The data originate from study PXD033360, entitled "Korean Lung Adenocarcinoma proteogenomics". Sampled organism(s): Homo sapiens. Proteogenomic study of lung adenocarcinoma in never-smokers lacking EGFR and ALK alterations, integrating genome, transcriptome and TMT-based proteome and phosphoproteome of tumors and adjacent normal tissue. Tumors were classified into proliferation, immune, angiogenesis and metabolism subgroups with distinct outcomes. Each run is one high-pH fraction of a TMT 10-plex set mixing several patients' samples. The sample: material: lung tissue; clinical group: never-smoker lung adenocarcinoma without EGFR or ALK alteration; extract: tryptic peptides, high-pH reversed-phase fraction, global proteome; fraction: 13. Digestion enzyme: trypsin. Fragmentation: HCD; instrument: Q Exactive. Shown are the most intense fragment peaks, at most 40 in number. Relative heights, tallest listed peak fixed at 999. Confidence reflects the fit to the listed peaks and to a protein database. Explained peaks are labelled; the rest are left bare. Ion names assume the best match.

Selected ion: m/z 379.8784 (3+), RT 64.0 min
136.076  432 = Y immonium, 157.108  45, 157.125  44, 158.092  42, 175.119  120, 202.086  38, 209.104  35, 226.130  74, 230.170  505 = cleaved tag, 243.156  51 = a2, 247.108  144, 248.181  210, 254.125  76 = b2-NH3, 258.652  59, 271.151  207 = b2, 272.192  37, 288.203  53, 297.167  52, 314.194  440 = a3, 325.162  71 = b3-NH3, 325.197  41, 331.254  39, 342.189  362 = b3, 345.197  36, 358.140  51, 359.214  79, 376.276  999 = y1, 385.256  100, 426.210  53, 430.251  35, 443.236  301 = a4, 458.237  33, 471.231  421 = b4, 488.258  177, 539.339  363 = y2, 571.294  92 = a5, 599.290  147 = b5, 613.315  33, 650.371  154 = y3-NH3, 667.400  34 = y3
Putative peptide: RNAEQYK[+229.1629] (confidence 99%)
Formula: C46[13C]4H81N14[15N]O15
Calculated monoisotopic mass: 1136.6141 Da
Error: -0.6 ppm
Matched intensity: 74%
Species: Homo sapiens